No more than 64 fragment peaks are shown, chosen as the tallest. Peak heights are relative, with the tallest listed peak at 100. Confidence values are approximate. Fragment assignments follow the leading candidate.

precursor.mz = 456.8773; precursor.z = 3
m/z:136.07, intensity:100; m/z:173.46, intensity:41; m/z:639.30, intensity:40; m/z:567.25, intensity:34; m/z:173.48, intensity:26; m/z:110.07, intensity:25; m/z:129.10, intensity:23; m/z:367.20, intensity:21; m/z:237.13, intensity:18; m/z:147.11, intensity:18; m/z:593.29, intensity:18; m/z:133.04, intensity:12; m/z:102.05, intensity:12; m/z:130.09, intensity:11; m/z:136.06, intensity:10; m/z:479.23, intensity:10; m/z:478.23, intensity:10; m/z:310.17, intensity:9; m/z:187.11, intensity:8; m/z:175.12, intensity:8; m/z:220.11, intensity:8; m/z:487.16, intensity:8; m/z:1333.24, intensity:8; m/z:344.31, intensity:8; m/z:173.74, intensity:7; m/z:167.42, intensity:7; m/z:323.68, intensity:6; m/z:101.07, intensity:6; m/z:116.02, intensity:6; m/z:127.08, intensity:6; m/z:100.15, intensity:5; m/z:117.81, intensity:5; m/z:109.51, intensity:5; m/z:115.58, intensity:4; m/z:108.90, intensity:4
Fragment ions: 101.07 imm. Q; 102.05 imm. E; 110.07 imm. H; 129.10 y1-H2O+; 130.09 y1-NH3+; 136.07 imm. Y; 147.11 y1+; 237.13 b2+; 310.17 y2+; 367.20 y3+; 478.23 y4-NH3+; 567.25 b6+; 639.30 y6+
Candidate: VHSEGGYGSQGYK [very strong, 99%]
Mods: none | Chemical formula: C59H85N17O21 | Calculated monoisotopic mass: 1367.6106 Da | Error: -0.4 ppm | Backbone bonds with an ion: 6 of 12 | From protein: phenylalanine--tRNA ligase (ROHU_003781, A0A498NUW6) | Position in protein: 310-322 | Taxon: Labeo rohita | Precursor neutral mass: 1367.610 Da | Residues whose order the peaks leave open: V1-H2, S3-G6, G8-Q10

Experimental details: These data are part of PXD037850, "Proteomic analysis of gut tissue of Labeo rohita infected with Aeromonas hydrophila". The sample analysed here came from Labeo rohita. The protease here was trypsin. MS/MS on Orbitrap Fusion, fragmentation by HCD.